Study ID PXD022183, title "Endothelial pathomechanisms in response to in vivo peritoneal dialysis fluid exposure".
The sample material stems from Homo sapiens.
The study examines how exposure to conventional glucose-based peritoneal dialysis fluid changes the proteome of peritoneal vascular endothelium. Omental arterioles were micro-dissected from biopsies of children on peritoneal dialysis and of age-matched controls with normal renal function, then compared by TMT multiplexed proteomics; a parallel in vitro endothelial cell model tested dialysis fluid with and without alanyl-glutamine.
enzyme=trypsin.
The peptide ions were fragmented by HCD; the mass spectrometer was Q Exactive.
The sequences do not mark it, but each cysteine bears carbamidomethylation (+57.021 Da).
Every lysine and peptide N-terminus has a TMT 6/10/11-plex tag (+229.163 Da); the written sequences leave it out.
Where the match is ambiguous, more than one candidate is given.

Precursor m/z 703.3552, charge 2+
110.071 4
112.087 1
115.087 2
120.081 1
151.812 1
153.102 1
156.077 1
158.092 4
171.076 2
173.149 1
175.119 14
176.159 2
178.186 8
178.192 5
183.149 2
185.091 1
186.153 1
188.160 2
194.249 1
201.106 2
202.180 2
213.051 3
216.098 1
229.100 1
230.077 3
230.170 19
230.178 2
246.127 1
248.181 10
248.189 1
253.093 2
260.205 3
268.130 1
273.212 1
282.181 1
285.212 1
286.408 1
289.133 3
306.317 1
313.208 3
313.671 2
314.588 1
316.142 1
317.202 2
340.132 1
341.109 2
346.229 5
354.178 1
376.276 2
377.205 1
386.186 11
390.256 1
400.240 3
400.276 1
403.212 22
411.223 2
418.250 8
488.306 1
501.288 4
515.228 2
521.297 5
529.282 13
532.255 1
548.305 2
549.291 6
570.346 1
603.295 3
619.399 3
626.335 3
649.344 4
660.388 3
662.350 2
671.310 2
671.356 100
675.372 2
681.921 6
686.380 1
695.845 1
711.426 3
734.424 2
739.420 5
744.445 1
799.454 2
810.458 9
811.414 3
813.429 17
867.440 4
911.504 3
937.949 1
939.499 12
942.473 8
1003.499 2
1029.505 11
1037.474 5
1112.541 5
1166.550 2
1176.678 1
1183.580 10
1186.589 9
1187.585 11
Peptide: M(ox)SEPIAEPMR (prob. 99%)
Modified residues: oxidation on M1; Calculated mass: 1404.6944 Da; Precursor mass error: +1.0 ppm; Intensity explained: 56%; Protein match: Hormone-sensitive lipase (LIPE, Q05469); Protein's organism: Homo sapiens; Residues whose order the peaks leave open: P4-I5, P8-M9
Peak labels:
| m/z | ion |
|---|---|
| 671.36 | precursor-CH4SO++ |
| 403.21 | y3+ |
| 230.17 | intact tag |
| 813.43 | y7+ |
| 175.12 | y1+ |
| 529.28 | b3-CH4SO+ |
| 939.50 | b7-CH4SO+ |
| 1029.51 | y9+ |
| 386.19 | y3-NH3+ |
| 810.46 | b6-CH4SO+ |
| 942.47 | y8+ |
| 739.42 | b5-CH4SO+ |
| 158.09 | y1-NH3+ |
| 289.13 | y2-NH3+ |
| 400.24 | b2-CH4SO+ |
| 626.34 | b4-CH4SO+ |
| 603.30 | y5+ |
| 411.22 | int(EPIA) |
| 1003.50 | b7+ |
| 515.23 | y4-NH3+ |
| 377.21 | b1+ |
| 112.09 | immonium R-NH3 |
| 532.26 | y4+ |
| 282.18 | int(PIA) |